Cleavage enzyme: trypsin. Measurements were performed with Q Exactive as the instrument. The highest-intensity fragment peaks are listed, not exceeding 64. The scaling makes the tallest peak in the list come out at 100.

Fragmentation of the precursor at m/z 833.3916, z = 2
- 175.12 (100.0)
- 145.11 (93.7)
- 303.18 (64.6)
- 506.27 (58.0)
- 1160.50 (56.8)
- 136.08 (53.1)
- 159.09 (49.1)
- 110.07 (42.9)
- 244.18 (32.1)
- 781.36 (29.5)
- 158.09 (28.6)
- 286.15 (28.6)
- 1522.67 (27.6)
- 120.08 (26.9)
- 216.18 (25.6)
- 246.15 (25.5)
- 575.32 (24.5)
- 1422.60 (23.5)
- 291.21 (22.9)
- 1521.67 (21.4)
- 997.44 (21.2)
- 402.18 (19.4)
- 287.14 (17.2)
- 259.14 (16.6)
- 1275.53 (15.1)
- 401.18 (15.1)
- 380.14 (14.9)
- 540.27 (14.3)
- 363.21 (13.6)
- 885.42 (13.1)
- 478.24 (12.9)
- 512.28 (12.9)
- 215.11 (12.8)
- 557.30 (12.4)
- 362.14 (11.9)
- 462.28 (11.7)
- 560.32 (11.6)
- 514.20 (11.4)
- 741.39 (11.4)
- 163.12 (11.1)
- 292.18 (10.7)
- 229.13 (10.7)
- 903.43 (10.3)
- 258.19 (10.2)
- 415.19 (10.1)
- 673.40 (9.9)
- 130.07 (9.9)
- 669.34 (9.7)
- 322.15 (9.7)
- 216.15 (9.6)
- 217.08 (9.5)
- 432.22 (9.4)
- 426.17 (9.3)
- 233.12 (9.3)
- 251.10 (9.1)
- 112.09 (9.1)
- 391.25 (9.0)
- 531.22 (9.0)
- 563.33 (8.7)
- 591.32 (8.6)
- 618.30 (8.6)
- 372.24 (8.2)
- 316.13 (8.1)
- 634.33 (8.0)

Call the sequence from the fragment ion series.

The precursor sits at m/z 833.3916 with charge 2+, so the neutral mass is 1664.769 Da.

y series | from C-terminus | start H2O + H+ (19.018):
y1 175.12: +156.10 = R
y2 246.15: +71.03 = A
y3 303.18: +57.03 = G
y4 432.22: +129.04 = E
y5 618.30: +186.08 = W
y6 781.36: +163.06 = Y
y8 997.44: +216.08 = a gap, perhaps D + T, or E + S
y9 1160.50: +163.06 = Y
y10 1275.53: +115.03 = D
y11 1422.60: +147.07 = F
The last y ion falls 243.18 short of MH+, which corresponds to V with the terminal +144.10

The b ions, taken from the N-terminus, build up from a proton (1.007):
b1 244.18: +243.17 = V with the terminal +144.10
b2 391.25: +147.07 = F
b3 506.27: +115.02 = D
b4 669.34: +163.07 = Y
b6 885.42: +216.08 = a gap, perhaps D + T, or E + S

Partial sequence: [iTRAQ4plex]-VFDY[216.08]YWEGAR.

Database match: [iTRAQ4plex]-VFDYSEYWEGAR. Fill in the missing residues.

- SE: calculated 216.075, observed 216.08
Total: 1664.759 Da calculated, 1664.769 Da from the precursor.

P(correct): 90%
Identified fragments: 175.12 y1, 246.15 y2, 303.18 y3, 432.22 y4, 618.30 y5, 781.36 y6, 997.44 y8, 1160.50 y9, 1275.53 y10, 1422.60 y11, 244.18 b1, 391.25 b2, 506.27 b3, 669.34 b4, 885.42 b6, 158.09 y1-NH3, 229.13 y2-NH3, 286.15 y3-NH3, 415.19 y4-NH3, 216.18 a1, 217.08 internal SE, 251.10 internal YS, 316.13 internal WE, 362.14 internal YSE-H2O, 380.14 internal YSE, 426.17 internal FDY, 112.09 R-NH3 immonium, 120.08 F immonium, 136.08 Y immonium, 159.09 W immonium, 145.11 cleaved tag